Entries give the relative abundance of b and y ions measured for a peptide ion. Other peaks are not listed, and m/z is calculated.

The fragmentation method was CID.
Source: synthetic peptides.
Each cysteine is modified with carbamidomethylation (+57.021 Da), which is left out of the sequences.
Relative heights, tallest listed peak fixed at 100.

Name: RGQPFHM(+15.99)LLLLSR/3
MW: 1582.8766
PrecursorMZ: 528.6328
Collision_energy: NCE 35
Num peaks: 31
175.1190 6 y1
188.1212 1 y3(2+)
214.1299 2 b2
220.1242 1 b4(2+)
262.1510 6 y2
301.2052 1 y5(2+)
342.1884 14 b3
362.1879 56 b6(2+)
375.2350 23 y3
431.2650 12 y7(2+)
435.7056 100 b7(2+)
439.2412 9 b4
488.3191 37 y4
492.2476 38 b8(2+)
499.7944 16 y8(2+)
548.7897 22 b9(2+)
573.3286 7 y9(2+)
586.3096 35 b5
601.4032 52 y5
605.3317 20 b10(2+)
621.8550 6 y10(2+)
661.8737 11 b11(2+)
705.3897 5 b12(2+)
714.3950 43 y12(2+)
714.4872 43 y6
723.3685 19 b6
861.5226 17 y7
870.4039 9 b7
998.5815 2 y8
1209.6561 1 b10
1242.7028 1 y10

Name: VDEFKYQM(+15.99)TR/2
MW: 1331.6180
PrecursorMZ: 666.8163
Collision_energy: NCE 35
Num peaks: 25
215.1026 8 b2
276.1666 10 y2
344.1452 16 b3
357.6656 1 y5(2+)
391.6896 1 b6(2+)
421.7131 8 y6(2+)
423.2020 8 y3
455.7189 1 b7(2+)
491.2137 15 b4
495.2473 44 y7(2+)
529.2366 1 b8(2+)
551.2606 100 y4
559.7686 79 y8(2+)
579.7604 1 b9(2+)
617.2820 24 y9(2+)
619.3086 7 b5
714.3239 96 y5
782.3719 15 b6
842.4189 32 y6
910.4305 4 b7
989.4873 13 y7
1057.4659 2 b8
1118.5299 3 y8
1158.5135 1 b9
1233.5569 1 y9

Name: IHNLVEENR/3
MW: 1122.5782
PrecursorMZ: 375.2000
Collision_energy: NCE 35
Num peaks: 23
126.0788 1 b2(2+)
145.0846 1 y2(2+)
175.1190 2 y1
183.1002 1 b3(2+)
209.6059 2 y3(2+)
239.6423 3 b4(2+)
251.1503 1 b2
274.1272 21 y4(2+)
289.1619 100 y2
289.1765 100 b5(2+)
323.6614 4 y5(2+)
353.6978 19 b6(2+)
365.1932 2 b3
380.2034 1 y6(2+)
418.2045 25 y3
418.2191 25 b7(2+)
437.2249 1 y7(2+)
475.2405 1 b8(2+)
478.2773 38 b4
547.2471 99 y4
577.3456 17 b5
646.3155 1 y5
706.3882 1 b6

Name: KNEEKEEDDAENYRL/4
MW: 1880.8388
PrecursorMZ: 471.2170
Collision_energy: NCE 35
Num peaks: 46
132.1019 1 y1
210.4466 1 b5(3+)
226.1368 6 y3(2+)
243.1452 2 b2
251.1188 1 b4(2+)
283.1583 21 y4(2+)
288.2030 9 y2
296.4750 1 b7(3+)
315.1663 2 b5(2+)
334.8173 1 b8(3+)
347.6796 6 y5(2+)
372.1878 4 b3
373.1596 4 b9(3+)
379.6876 1 b6(2+)
383.1981 3 y6(2+)
396.8387 11 b10(3+)
444.2089 8 b7(2+)
451.2664 34 y3
477.8672 10 b12(3+)
498.2251 2 y8(2+)
501.2303 10 b4
501.7224 10 b8(2+)
504.2267 3 y12(3+)
532.2216 3 b13(3+)
547.2409 2 y13(3+)
559.2358 1 b9(2+)
565.3093 71 y4
584.2553 28 b14(3+)
585.2552 15 y14(3+)
594.7544 100 b10(2+)
627.2676 2 y10(2+)
629.3253 1 b5
659.2757 66 b11(2+)
691.3151 1 y11(2+)
694.3519 8 y5
716.2971 13 b12(2+)
755.8364 1 y12(2+)
758.3679 1 b6
765.3890 1 y6
820.3577 1 y13(2+)
877.3792 1 y14(2+)
880.4159 1 y7
887.4105 1 b7
1002.4374 1 b8
1124.4855 1 y9
1188.5015 1 b10

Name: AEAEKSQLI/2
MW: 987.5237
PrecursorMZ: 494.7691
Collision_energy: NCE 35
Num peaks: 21
201.0870 38 b2
245.1860 12 y2
265.1345 1 b5(2+)
272.1241 8 b3
294.6894 1 y5(2+)
359.2107 5 y6(2+)
372.6798 7 b7(2+)
373.2445 7 y3
394.7292 33 y7(2+)
401.1667 17 b4
429.2218 100 b8(2+)
459.2505 13 y8(2+)
460.2766 7 y4
529.2617 11 b5
588.3715 13 y5
616.2937 10 b6
717.4141 17 y6
744.3522 24 b7
788.4512 94 y7
857.4363 56 b8
917.4938 1 y8

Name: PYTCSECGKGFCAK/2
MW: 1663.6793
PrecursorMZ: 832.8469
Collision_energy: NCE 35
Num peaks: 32
261.1234 6 b2
362.1711 19 b3
378.1806 22 y3
464.2124 1 y8(2+)
522.2017 9 b4
525.2490 20 y4
542.2153 4 b9(2+)
570.7261 2 b10(2+)
572.2497 7 y10(2+)
582.2704 80 y5
609.2337 4 b5
644.2603 9 b11(2+)
702.7889 100 y12(2+)
710.3654 23 y6
724.2756 6 b12(2+)
738.2763 24 b6
759.7941 8 b13(2+)
767.3868 39 y7
784.3206 71 y13(2+)
898.3069 9 b7
927.4175 68 y8
955.3284 3 b8
1056.4601 34 y9
1083.4233 44 b9
1140.4448 5 b10
1143.4922 40 y10
1287.5133 32 b11
1303.5228 33 y11
1404.5704 30 y12
1447.5439 12 b12
1518.5811 5 b13
1567.6338 4 y13